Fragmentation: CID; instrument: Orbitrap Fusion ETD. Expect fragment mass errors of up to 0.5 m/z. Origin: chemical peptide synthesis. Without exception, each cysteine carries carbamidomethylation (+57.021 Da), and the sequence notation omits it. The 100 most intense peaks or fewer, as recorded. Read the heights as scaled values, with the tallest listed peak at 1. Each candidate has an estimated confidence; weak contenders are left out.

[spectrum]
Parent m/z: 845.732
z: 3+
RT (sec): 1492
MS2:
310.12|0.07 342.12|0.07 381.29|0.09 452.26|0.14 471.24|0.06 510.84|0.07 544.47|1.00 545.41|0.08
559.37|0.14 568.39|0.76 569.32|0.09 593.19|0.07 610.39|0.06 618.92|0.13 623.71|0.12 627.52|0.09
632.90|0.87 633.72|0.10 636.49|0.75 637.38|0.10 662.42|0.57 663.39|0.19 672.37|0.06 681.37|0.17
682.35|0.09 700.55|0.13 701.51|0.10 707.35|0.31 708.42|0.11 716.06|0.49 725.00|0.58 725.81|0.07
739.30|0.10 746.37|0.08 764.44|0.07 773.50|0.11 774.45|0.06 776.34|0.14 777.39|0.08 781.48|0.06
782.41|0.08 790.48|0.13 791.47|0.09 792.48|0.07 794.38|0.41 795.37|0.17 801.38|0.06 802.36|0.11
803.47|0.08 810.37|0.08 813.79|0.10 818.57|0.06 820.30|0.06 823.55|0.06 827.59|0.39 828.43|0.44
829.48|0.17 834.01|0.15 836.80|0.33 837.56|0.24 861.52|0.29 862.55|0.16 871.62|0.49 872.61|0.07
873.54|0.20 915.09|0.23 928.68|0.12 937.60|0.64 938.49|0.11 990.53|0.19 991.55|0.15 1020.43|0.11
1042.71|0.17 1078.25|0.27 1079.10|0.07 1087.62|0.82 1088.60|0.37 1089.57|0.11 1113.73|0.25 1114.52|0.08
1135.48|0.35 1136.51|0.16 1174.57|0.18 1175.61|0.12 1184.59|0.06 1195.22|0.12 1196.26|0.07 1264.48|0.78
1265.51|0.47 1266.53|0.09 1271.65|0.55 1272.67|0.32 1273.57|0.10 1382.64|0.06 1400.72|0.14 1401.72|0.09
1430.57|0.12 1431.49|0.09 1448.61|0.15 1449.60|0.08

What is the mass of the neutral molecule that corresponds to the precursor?
The neutral mass is 2534.174 Da, from (m/z − 1.00728) × 3.

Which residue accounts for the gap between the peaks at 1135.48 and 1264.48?
That is a gap of 129.00, so it matches glutamate (E) (residue mass 129.04).

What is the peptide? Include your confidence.
YSRHYSPEDEPSPEAQPIAAYK
Chance of being right: 99%
Alternatives: none close

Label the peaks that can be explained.
310.12 → y2+
381.29 → y3+
452.26 → y4+
662.42 → y6+
790.48 → y7+
861.52 → y8+
990.53 → y9+
1087.62 → y10+
1174.57 → y11+
1271.65 → y12+
636.49 → y12++
1400.72 → y13+
871.62 → y16++
915.09 → y17++
707.35 → b5+
794.38 → b6+
1020.43 → b8+
510.84 → b8++
1135.48 → b9+
568.39 → b9++
1264.48 → b10+
632.90 → b10++
681.37 → b11++
1448.61 → b12+
725.00 → b12++
773.50 → b13++
873.54 → b15++
937.60 → b16++
1042.71 → b18++
1078.25 → b19++
1113.73 → b20++
1195.22 → b21++
627.52 → y12-H2O++
1382.64 → y13-H2O+
776.34 → b6-H2O+
672.37 → b11-H2O++
716.06 → b12-H2O++
764.44 → b13-H2O++
544.47 → y10++ or b4+
663.39 → y6+ 13C
708.42 → b5+ 13C
795.37 → b6+ 13C
862.55 → y8+ 13C
991.55 → y9+ 13C
1088.60 → y10+ 13C
1136.51 → b9+ 13C
1175.61 → y11+ 13C
1265.51 → b10+ 13C
1272.67 → y12+ 13C
1401.72 → y13+ 13C
1449.60 → b12+ 13C

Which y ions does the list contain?
y2, y3, y4, y6, y7, y8, y9, y10, y11, y12, y13, y16 and y17.

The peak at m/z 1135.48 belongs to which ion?
The m/z 1135.48 peak is b9+, meaning the first 9 residues (YSRHYSPED), charge 1+.